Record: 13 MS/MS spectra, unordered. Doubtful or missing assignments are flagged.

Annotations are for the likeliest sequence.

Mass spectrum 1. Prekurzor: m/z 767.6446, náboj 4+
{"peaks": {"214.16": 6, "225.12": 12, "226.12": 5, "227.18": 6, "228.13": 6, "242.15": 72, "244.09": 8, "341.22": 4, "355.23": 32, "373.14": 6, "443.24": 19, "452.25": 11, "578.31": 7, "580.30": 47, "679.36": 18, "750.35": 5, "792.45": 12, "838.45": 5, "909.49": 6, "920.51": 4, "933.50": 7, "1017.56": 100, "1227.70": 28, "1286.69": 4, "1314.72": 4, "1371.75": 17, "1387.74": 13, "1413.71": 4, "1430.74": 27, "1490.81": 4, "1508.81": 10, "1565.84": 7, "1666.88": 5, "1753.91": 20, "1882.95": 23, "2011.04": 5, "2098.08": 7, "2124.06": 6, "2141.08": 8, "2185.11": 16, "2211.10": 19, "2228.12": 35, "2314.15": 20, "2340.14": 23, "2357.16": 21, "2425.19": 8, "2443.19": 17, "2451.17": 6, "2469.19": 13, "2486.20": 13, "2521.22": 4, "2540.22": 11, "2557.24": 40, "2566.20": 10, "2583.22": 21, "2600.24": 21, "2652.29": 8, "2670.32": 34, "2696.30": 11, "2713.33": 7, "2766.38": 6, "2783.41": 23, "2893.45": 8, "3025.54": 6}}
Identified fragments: {"y5": 443.24, "y6 +H": 580.30, "y7 +V": 679.36, "y8 +L": 792.45, "y9 +Q": 920.51, "y10 +P": 1017.56, "y12 +PL": 1227.70, "y13 +S": 1314.72, "y14 +G": 1371.75, "y15 +H": 1508.81, "y16 +G": 1565.84, "y17 +T": 1666.88, "y18 +S": 1753.91, "y19 +E": 1882.95, "y21 +SK[+43.0058]": 2141.08, "y22 +S": 2228.12, "y23 +E": 2357.16, "y24 +E": 2486.20, "y25 +N": 2600.24, "y26 +L": 2713.33, "y27^2 +I": 1413.71, "b2 +IQ": 242.15, "b3 +I": 355.23, "b28": 2893.45, "y21-NH3": 2124.06, "y22-NH3": 2211.10, "y23-NH3": 2340.14, "y24-NH3": 2469.19, "y25-NH3": 2583.22, "y26-NH3": 2696.30, "b2-NH3": 225.12, "a2": 214.16, "int PQ": 226.12, "int IL": 227.18, "int LN": 228.13, "int NE": 244.09, "int ILN": 341.22, "int NEE": 373.14}
Best candidate: IQILNEESSK[+43.0058]ESTGHGSPLPQLVHGGPGR, probability 0.85
Cleavages seen: 22 of 28

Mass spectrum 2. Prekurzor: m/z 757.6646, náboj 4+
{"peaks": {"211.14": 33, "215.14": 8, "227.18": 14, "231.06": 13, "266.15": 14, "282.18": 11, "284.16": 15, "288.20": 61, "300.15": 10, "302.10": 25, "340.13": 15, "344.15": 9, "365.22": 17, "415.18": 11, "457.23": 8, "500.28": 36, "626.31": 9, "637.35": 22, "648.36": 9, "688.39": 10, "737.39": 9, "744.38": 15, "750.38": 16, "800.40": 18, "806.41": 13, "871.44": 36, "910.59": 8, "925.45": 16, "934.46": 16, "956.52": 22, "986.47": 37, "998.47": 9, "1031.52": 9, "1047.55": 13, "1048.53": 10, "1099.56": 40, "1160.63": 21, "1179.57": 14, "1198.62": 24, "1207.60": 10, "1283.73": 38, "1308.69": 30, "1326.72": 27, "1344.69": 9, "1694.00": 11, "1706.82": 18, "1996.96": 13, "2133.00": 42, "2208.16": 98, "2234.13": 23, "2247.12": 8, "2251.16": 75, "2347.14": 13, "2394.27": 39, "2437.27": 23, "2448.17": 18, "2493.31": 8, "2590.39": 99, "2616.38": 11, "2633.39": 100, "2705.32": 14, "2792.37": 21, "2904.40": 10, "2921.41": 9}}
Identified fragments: nothing assigned
Best candidate: unassigned

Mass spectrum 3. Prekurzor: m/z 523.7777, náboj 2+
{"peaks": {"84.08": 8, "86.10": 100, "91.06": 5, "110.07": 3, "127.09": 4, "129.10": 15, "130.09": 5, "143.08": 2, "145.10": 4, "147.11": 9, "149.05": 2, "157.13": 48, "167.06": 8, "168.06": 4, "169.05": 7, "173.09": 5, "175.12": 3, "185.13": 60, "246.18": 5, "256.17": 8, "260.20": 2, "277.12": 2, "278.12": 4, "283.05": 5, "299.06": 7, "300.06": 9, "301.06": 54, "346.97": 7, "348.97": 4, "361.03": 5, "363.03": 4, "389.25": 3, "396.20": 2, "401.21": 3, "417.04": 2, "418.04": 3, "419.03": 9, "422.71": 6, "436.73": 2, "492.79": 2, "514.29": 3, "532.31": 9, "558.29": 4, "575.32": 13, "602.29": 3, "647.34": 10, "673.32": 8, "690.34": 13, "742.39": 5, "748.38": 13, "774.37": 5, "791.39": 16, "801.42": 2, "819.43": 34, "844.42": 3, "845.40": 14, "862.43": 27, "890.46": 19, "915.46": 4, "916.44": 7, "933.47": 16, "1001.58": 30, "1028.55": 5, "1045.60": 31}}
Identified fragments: {"y1 +K": 147.11, "y3 +K[+43.0058]A": 389.25, "y5 +GE": 575.32, "y6 +D": 690.34, "y7 +T": 791.39, "y7^2": 396.20, "y8 +A": 862.43, "y9 +A": 933.47, "b2 +IA": 185.13, "b3 +A": 256.17, "y1-H2O": 129.10, "y1-NH3": 130.09, "y5-NH3": 558.29, "y6-NH3": 673.32, "y7-NH3": 774.37, "y8-H2O": 844.42, "y8-NH3": 845.40, "y8-H2O^2": 422.71, "y9-H2O": 915.46, "y9-NH3": 916.44, "a2": 157.13, "int AA": 143.08, "int AT-CO": 145.10, "int AT": 173.09, "imm K-NH3": 84.08, "imm L/I": 86.10}
Best candidate: IAATDGEK[+43.0058]AK, probability 0.85
Cleavages seen: 7 of 9
Source protein: Polyribonucleotide nucleotidyltransferase (pnp, A0ABD0BLY5)

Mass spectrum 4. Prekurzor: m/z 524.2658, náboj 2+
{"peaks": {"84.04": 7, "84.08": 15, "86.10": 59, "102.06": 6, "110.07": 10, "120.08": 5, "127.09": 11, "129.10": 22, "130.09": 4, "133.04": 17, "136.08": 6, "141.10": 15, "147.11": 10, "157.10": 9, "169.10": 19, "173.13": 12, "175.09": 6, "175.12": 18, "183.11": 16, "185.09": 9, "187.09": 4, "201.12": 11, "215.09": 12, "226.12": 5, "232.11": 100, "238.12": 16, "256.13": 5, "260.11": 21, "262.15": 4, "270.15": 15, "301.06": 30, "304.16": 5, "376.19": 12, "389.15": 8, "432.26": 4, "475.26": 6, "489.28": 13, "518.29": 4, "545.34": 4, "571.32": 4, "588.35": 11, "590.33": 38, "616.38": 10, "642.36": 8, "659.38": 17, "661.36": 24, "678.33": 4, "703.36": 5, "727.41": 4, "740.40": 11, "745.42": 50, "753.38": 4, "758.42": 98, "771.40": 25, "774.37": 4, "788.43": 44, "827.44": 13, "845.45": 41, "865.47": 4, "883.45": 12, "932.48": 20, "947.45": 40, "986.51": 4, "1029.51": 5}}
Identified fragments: {"y1 +R": 175.12, "y2 +E": 304.16, "y3 +K[+43.0058]": 475.26, "y4 +L": 588.35, "y5 +A": 659.38, "y6 +E": 788.43, "b2 +C[+57.0215]V": 260.11, "b3 +E": 389.15, "y4-NH3": 571.32, "y5-NH3": 642.36, "y6-NH3": 771.40, "a1": 133.04, "a2": 232.11, "imm E-H2O": 84.04, "imm L/I": 86.10, "imm E": 102.06}
Best candidate: C[+57.0215]VEALK[+43.0058]ER, probability 0.85
Cleavages seen: 6 of 7

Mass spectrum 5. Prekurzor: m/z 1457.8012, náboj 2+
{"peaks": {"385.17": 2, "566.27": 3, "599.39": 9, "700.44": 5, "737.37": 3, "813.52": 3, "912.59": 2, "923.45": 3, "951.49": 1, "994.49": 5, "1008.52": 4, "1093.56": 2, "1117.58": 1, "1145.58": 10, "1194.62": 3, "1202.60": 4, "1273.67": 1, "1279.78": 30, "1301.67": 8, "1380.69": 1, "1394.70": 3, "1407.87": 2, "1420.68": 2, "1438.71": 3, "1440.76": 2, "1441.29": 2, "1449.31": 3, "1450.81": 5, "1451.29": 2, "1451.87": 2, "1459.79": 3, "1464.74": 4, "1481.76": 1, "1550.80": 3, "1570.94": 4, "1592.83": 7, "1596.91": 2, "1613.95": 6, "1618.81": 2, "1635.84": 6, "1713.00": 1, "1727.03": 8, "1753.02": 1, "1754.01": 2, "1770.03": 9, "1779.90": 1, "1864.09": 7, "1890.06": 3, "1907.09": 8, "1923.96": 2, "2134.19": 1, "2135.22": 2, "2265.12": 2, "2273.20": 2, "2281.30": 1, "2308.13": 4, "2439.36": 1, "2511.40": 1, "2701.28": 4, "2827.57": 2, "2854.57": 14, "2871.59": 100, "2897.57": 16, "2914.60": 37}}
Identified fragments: {"y5": 599.39, "y6 +T": 700.44, "y7 +L": 813.52, "y8 +V": 912.59, "y12": 1279.78, "y14 +YK[+43.0058]": 1613.95, "y15 +V": 1713.00, "y16 +G": 1770.03, "y17 +H": 1907.09, "b10": 1008.52, "b11 +H": 1145.58, "b12 +G": 1202.60, "b13 +V": 1301.67, "b14 +Y": 1464.74, "b15 +K[+43.0058]": 1635.84, "y14-NH3": 1596.91, "y16-NH3": 1753.02, "y17-NH3": 1890.06, "b15-NH3": 1618.81, "a11": 1117.58, "a13": 1273.67, "p-NH3^2": 1449.31, "p": 2914.60}
Best candidate: FTIAASFGNVHGVYK[+43.0058]PGNVVLTPTILR, probability 0.40

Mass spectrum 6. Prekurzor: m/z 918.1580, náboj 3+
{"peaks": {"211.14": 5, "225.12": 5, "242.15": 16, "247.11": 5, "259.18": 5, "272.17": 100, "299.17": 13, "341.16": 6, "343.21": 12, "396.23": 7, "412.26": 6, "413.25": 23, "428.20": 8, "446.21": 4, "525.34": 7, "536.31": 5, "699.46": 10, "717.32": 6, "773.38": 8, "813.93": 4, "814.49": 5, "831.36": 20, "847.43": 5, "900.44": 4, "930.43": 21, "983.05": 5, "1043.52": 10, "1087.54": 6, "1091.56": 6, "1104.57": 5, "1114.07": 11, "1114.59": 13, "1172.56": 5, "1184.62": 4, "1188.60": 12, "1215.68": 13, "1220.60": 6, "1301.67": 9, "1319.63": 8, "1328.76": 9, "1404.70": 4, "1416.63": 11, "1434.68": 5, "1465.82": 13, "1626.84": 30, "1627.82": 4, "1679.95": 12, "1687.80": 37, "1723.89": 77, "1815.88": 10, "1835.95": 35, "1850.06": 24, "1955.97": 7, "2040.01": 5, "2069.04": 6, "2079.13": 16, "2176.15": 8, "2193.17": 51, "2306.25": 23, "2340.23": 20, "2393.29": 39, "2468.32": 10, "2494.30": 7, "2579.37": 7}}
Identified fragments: {"y6": 699.46, "y7 +D": 814.49, "y11": 1215.68, "y12 +L": 1328.76, "y13 +H": 1465.82, "y15 +TL": 1679.95, "y17 +GI": 1850.06, "y18^2 +D": 983.05, "y19 +N": 2079.13, "y20 +N": 2193.17, "y21 +I": 2306.25, "y22 +S": 2393.29, "y23 +W": 2579.37, "b4": 446.21, "y20-NH3": 2176.15, "b3-H2O": 341.16, "b4-H2O": 428.20, "int GLIQ": 412.26}
Best candidate: ATWSINNDGITLHLTGKDDLGLIQR picked at isotope +1, probability 0.98
Cleavages seen: 13 of 24
Source protein: Aminopeptidase PepB (pepB, A0A7H8UEH3)

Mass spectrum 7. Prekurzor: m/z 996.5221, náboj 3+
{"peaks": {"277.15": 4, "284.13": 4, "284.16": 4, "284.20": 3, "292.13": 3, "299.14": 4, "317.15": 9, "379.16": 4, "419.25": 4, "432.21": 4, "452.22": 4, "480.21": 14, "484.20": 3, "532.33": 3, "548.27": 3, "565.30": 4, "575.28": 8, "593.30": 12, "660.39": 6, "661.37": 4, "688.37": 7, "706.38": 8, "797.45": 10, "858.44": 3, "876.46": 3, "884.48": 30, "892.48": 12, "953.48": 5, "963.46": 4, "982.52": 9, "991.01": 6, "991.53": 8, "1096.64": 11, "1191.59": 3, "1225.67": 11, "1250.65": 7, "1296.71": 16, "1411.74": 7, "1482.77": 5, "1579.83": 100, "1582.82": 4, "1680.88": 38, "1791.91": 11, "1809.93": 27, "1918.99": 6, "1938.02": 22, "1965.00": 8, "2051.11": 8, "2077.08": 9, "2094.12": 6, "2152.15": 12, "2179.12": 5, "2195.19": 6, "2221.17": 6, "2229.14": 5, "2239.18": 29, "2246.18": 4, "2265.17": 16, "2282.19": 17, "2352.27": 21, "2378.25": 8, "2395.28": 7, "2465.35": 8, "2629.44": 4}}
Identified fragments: {"y3 +MLR": 419.25, "y4 +L": 532.33, "y5 +Q": 660.39, "y6 +H": 797.45, "y7 +S": 884.48, "y9 +VI": 1096.64, "y10 +E": 1225.67, "y11 +A": 1296.71, "y12 +D": 1411.74, "y13 +A": 1482.77, "y14 +P": 1579.83, "y15 +T": 1680.88, "y16 +E": 1809.93, "y17^2 +K[+43.0058]": 991.01, "y18 +L": 2094.12, "y19 +T": 2195.19, "y20 +S": 2282.19, "y21 +L": 2395.28, "b3 +TSQ": 317.15, "b4 +Y": 480.21, "b5 +L": 593.30, "b6 +L": 706.38, "y16-H2O": 1791.91, "y17-NH3^2": 982.52, "y18-NH3": 2077.08, "y20-NH3": 2265.17, "y21-NH3": 2378.25, "b3-H2O": 299.14, "b5-H2O": 575.28, "b6-H2O": 688.37, "b8-H2O": 876.46, "a4": 452.22, "a5": 565.30, "int YL": 277.15, "int PAD": 284.13, "int QY": 292.13, "int SQY": 379.16, "int PADAE": 484.20}
Best candidate: TSQYLLSTLK[+43.0058]ETPADAEVISHQLMLR, probability 0.90
Cleavages seen: 20 of 25

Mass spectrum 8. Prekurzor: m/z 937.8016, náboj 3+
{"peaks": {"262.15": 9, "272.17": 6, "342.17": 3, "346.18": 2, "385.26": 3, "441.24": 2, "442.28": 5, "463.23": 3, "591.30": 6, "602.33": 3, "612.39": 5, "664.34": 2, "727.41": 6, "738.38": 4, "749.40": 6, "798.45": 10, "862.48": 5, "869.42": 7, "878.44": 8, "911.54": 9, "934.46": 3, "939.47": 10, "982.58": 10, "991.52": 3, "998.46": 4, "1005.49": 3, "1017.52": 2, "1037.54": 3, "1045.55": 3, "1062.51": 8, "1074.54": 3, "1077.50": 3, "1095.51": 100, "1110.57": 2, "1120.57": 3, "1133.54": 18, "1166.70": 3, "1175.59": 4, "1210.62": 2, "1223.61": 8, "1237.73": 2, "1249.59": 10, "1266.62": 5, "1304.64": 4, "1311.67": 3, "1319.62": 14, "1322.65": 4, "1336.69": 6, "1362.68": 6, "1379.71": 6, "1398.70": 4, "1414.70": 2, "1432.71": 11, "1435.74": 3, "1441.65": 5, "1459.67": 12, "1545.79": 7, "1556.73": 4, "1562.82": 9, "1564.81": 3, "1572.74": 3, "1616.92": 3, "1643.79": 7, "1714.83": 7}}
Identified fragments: {"y6": 738.38, "y7 +M": 869.42, "y8 +E": 998.46, "y9 +P": 1095.51, "y10 +K[+43.0058]": 1266.62, "y11 +L": 1379.71, "b10": 1062.51, "b11 +A": 1133.54, "b12 +W": 1319.62, "b13 +L": 1432.71, "b14 +L": 1545.79, "y9-H2O": 1077.50, "y10-NH3": 1249.59, "y11-NH3": 1362.68, "b13-H2O": 1414.70, "int PLHD": 463.23}
Best candidate: GAPLHDPC[+57.0215]TIAWLLK[+43.0058]PEMFTTVDR, probability 0.40

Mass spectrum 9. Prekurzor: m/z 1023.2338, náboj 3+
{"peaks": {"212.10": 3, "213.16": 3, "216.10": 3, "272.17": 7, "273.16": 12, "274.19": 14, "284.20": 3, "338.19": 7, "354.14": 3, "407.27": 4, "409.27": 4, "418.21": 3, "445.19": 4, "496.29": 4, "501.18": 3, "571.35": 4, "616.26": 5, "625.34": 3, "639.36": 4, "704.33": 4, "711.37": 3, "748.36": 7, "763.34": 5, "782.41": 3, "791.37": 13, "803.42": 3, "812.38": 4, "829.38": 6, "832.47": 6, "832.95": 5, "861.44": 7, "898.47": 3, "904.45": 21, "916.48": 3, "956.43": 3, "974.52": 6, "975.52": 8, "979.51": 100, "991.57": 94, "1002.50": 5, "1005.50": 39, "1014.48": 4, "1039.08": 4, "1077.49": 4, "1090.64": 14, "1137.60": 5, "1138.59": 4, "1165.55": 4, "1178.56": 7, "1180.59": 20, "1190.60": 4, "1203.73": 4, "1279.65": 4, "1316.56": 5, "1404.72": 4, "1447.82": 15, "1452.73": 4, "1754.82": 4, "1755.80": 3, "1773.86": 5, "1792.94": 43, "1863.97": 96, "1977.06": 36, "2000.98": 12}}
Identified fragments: {"y2 +VR": 274.19, "y5 +HLD": 639.36, "y9": 991.57, "y9^2": 496.29, "y10 +V": 1090.64, "y11 +L": 1203.73, "b2 +VL": 213.16, "b3 +A": 284.20, "b14": 1447.82, "b17 +SEE": 1792.94, "b18 +A": 1863.97, "b19 +L": 1977.06}
Best candidate: VLALAALHHHVDVASEEALVPLAAHLDVR picked at isotope +1, probability 0.90
Cleavages seen: 9 of 28
Source protein: Cytidylate kinase (cmk, A0A330GGU2)

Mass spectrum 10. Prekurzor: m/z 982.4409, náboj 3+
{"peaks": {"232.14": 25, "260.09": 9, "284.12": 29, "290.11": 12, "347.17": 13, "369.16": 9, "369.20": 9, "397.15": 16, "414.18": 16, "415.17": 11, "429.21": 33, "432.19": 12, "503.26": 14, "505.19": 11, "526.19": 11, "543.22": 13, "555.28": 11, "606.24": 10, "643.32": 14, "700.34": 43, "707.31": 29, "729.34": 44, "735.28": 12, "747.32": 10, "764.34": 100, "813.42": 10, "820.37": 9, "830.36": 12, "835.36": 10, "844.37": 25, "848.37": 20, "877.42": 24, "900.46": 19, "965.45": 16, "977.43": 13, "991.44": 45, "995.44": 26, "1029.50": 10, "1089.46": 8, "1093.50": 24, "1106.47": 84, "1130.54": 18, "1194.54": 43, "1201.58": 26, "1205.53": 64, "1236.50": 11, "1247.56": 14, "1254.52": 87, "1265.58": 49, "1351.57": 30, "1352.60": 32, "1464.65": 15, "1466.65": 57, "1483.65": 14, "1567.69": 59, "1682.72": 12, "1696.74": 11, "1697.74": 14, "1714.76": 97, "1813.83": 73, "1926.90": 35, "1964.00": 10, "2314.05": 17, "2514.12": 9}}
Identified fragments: {"y3 +GHR": 369.20, "y4 +W": 555.28, "y6 +SS": 729.34, "y7 +D": 844.37, "y8 +F": 991.44, "y9 +D": 1106.47, "y10 +V": 1205.53, "y11 +F": 1352.60, "y12 +N": 1466.65, "y13 +T": 1567.69, "y14 +F": 1714.76, "y15 +V": 1813.83, "y16 +I": 1926.90, "y20": 2314.05, "y22 +EA": 2514.12, "b3 +EMK[+43.0058]": 432.19, "y14-H2O": 1696.74, "y14-NH3": 1697.74, "b3-H2O": 414.18, "b3-NH3": 415.17, "b4-H2O": 543.22}
Best candidate: EMK[+43.0058]EAGDNTIVFTNFVDFDSSWGHR, probability 0.90
Cleavages seen: 15 of 24
Source protein: Phosphopentomutase (deoB, A0AAW6S8W1)

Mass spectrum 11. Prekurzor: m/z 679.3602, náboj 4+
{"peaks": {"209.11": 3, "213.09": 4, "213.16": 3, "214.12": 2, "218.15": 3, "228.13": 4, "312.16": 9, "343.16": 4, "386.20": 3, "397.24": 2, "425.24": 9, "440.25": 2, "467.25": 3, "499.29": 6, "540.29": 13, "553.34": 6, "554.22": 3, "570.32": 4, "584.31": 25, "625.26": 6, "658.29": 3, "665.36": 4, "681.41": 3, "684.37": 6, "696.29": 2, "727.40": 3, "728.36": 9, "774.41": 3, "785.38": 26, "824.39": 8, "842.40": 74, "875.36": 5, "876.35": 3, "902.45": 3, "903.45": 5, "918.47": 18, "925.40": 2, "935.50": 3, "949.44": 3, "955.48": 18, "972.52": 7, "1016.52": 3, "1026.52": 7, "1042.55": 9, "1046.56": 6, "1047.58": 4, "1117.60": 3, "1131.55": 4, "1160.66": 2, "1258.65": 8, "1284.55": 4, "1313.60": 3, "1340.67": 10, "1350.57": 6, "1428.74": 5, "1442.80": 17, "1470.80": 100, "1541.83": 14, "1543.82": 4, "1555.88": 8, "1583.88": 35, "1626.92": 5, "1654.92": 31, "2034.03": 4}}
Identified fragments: {"y2 +AK": 218.15, "y12": 1131.55, "y19^2": 972.52, "b4": 386.20, "b5 +L": 499.29, "b6 +A": 570.32, "b7 +N": 684.37, "b9 +SF": 918.47, "b10 +K": 1046.56, "b12 +PD": 1258.65, "b14 +VI": 1470.80, "b15 +I": 1583.88, "b16 +A": 1654.92, "b13-NH3": 1340.67, "a14": 1442.80, "a15": 1555.88, "a16": 1626.92, "int LGG": 228.13, "int PDV": 312.16, "int PDVI": 425.24, "int KPDV": 440.25}
Best candidate: KGAELANSFKPDVIIALGGGSPM[+57.0215]DAAK, probability 0.30 or KGAELANSFKPDVIIALGGGSPMD[+57.0215]AAK, probability 0.05

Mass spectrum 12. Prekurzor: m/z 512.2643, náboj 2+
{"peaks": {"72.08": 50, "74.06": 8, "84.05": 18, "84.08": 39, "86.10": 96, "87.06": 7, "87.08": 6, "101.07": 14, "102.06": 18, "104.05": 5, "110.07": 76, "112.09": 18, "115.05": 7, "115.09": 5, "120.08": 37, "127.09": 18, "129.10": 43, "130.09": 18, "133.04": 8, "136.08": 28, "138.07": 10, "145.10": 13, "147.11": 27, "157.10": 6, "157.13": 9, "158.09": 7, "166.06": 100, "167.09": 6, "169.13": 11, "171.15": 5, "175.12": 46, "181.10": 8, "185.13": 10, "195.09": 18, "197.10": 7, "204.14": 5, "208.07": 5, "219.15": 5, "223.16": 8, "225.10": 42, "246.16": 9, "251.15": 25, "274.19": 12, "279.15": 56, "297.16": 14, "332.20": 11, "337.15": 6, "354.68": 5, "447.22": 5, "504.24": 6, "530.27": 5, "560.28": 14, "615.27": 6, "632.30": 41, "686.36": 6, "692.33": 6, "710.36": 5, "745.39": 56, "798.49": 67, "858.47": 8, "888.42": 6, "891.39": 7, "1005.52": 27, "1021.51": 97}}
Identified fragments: {"y1 +K": 147.11, "y3 +NA": 332.20, "y4 +D": 447.22, "y6 +GQ": 632.30, "y7 +I": 745.39, "y8 +I": 858.47, "b1 +[+27.9949]-H": 166.06, "b2 +I": 279.15, "b6": 692.33, "y1-H2O": 129.10, "y1-NH3": 130.09, "y6-NH3": 615.27, "a1": 138.07, "a2": 251.15, "imm Q-NH3": 84.05, "imm K-NH3": 84.08, "imm L/I": 86.10, "imm N": 87.06, "imm Q": 101.07, "imm H": 110.07}
Best candidate: [+27.9949]-HIIGQDNAK, probability 0.90
Cleavages seen: 6 of 8
Source protein: ATP-dependent protease ATPase subunit HslU (hslU, A0A144L5S5)

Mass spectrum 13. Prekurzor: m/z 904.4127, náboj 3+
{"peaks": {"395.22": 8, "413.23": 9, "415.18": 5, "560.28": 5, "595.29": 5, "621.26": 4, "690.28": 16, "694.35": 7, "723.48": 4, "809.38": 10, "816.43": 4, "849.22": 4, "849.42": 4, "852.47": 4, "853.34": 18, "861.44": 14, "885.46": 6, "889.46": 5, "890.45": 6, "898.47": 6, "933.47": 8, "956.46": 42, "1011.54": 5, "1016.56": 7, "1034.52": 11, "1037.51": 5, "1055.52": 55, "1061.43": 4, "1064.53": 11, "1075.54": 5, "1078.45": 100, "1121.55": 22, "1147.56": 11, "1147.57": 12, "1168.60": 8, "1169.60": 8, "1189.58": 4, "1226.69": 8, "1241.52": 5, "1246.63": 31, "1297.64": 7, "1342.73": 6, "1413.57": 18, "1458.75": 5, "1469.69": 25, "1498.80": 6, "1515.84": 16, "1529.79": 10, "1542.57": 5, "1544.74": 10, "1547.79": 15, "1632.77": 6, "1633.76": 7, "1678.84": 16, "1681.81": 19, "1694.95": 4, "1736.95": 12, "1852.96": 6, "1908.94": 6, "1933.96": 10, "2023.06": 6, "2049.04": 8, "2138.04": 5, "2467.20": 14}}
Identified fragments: {"y6": 690.28, "y7 +Y": 853.34, "y9 +PQ": 1078.45, "y10 +Y": 1241.52, "y10^2": 621.26, "y12 +GD": 1413.57, "b6": 595.29, "b7 +V": 694.35, "b8 +D": 809.38, "b9 +F": 956.46, "b10 +V": 1055.52, "b11 +I": 1168.60, "b12 +E": 1297.64, "b14 +GD": 1469.69, "b15 +Y": 1632.77, "y9-NH3": 1061.43, "b10-H2O": 1037.51, "int IEGD": 415.18}
Best candidate: DHTGLAVDFVIEGDYPQYGNNDDR picked at isotope +1, probability 0.90
Cleavages seen: 11 of 23

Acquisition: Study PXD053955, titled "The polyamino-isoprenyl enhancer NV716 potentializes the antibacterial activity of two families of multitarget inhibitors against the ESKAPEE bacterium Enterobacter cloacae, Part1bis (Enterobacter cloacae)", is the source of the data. Taxonomy: Enterobacter cloacae. Digestion of the proteins employed trypsin. Instrument used: Q Exactive Plus. Fragment m/z values are singly charged equivalents where a charge could be assigned, and as recorded otherwise.